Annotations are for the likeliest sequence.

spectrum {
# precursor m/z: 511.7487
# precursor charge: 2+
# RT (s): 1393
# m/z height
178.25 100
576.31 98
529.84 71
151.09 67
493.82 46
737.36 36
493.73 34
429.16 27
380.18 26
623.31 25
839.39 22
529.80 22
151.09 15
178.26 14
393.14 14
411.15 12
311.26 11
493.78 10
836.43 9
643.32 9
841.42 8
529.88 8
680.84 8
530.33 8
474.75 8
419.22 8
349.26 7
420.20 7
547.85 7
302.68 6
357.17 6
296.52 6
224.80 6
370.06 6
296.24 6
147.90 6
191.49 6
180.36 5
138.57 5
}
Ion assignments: 380.18 -> y(3) | 623.31 -> y(5) | 737.36 -> y(6) | 836.43 -> y(7) | 643.32 -> b(6) | 841.42 -> b(8)
Call: GEVNSRPTY (90%)
Modifications: none
Monoisotopic mass: 1021.4829 Da
Matched intensity: 14%
Protein: Lysine-rich coiled-coil protein 1 (KRCC1, Q9NPI7)
Protein positions: 48-56
Organism: Homo sapiens
Precursor neutral mass: 1021.483 Da

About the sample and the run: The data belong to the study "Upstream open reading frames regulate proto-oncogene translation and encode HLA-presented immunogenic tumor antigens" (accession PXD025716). The sample derives from Homo sapiens. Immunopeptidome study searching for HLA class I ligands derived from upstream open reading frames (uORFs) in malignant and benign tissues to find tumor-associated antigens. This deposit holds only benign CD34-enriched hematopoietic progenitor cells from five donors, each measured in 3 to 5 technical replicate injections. HLA class I immunoaffinity purification with pan-HLA antibody W6/32 from CD34-enriched progenitor cells; peptides separated on 25 cm PepMap nano-LC column, 90 min gradient, Orbitrap Fusion Lumos, data-dependent top-speed CID, m/z 400–650. Recorded for this sample: material: CD34-enriched hematopoietic progenitor cells from mobilized blood; clinical group: benign (no hematological malignancy); extract: HLA class I peptides (W6/32 immunoaffinity); method: nano-LC-MS/MS, Orbitrap Fusion Lumos, CID, positive. No enzymatic digestion preceded the measurement of these peptides. How were the ions fragmented? By CID.